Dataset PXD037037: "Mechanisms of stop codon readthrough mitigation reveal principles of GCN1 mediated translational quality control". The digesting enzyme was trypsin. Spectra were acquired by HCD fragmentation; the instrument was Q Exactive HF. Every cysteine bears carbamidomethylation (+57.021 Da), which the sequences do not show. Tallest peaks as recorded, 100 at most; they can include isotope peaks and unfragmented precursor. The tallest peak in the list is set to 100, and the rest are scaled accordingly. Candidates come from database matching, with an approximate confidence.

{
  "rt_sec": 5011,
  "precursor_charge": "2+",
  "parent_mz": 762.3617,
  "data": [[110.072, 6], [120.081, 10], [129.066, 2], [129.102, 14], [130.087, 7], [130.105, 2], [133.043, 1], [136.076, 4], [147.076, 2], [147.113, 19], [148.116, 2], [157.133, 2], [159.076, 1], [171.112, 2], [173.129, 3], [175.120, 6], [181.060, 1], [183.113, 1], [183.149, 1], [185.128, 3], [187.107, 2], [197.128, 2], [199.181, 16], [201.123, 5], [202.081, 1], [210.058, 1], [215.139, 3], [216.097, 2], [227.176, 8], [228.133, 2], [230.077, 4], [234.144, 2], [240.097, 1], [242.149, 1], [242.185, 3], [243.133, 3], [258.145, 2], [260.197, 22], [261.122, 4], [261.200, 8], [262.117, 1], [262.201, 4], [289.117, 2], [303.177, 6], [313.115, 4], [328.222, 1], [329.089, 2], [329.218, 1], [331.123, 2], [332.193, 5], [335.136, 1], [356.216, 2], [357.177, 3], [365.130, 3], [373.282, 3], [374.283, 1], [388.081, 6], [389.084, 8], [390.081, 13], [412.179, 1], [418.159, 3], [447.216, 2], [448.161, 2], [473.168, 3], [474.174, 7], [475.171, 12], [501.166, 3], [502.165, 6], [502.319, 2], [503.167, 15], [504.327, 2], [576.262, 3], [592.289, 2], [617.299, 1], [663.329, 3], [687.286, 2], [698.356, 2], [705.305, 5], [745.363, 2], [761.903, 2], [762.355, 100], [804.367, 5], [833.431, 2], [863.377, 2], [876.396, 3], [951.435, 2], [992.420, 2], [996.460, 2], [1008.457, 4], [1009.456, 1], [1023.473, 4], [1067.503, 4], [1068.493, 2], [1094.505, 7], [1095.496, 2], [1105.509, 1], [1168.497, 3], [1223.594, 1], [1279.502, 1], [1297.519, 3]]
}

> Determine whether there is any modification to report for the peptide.
No reportable modification.

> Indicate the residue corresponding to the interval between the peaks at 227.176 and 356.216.
Taking the difference yields 129.040, in agreement with glutamate (E), residue mass 129.043.

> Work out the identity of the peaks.
y1+	147.113
y3+	332.193
y4+	447.216
y5+	576.262
y6+	705.305
y7+	804.367
y8+	951.435
y9+	1008.457
y10+	1168.497
y11+	1297.519
b2+	227.176
b3+	356.216
y1-H2O+	129.102
y1-NH3+	130.087
y2-NH3+	258.145
y6-H2O+	687.286
y11-H2O+	1279.502
a2+	199.181
a3+	328.222
precursor++	762.355
imm. F	120.081
imm. C(cam)	133.043
y1-H2O+ isotope	130.105
y1+ isotope	148.116
y9+ isotope	1009.456

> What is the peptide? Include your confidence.
1. LLECGFVEEDGQK (99%)